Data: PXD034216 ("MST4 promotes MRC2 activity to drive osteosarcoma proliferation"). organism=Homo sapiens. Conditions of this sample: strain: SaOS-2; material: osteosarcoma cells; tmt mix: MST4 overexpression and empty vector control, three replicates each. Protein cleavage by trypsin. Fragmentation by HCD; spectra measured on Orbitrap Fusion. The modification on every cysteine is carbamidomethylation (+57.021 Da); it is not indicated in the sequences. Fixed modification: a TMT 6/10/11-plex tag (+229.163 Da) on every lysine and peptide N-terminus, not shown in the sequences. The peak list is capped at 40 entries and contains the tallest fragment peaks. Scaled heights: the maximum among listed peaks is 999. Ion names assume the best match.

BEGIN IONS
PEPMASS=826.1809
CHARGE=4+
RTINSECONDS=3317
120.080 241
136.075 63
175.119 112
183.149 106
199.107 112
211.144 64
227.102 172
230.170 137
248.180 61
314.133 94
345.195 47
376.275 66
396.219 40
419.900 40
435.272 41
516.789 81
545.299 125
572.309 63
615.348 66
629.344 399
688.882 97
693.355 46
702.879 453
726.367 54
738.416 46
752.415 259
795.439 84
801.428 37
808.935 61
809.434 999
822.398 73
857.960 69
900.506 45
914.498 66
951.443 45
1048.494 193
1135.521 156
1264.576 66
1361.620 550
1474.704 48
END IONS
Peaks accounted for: 175.119 = y1 +R | 435.272 = y3 +LF | 693.355 = y5 +EE | 822.398 = y6 +E | 951.443 = y7 +E | 1048.494 = y8 +P | 1135.521 = y9 +S | 1264.576 = y10 +E | 1361.620 = y11 +P | 1474.704 = y12 +I | 345.195 = b1 +D | 516.789 = b5++ | 545.299 = b6++ +G | 629.344 = b8++ +PA | 702.879 = b9++ +F | 752.415 = b10++ +V | 809.434 = b11++ +N | 857.960 = b12++ +P | 914.498 = b13++ +L | 183.149 = internal PL-CO | 199.107 = internal PE-CO | 211.144 = internal PL | 227.102 = internal PE | 314.133 = internal PES | 120.080 = Imm-F | 230.170 = tag ion
Plausible peptides:
#1 DSENKGPAFVNPLIPESPEEEELFR - near certain, 99%
Modified residues: only the fixed ones; Monoisotopic mass: 3300.6920 Da; Source protein: Acyl-coenzyme A thioesterase 9, mitochondrial (ACOT9, Q9Y305)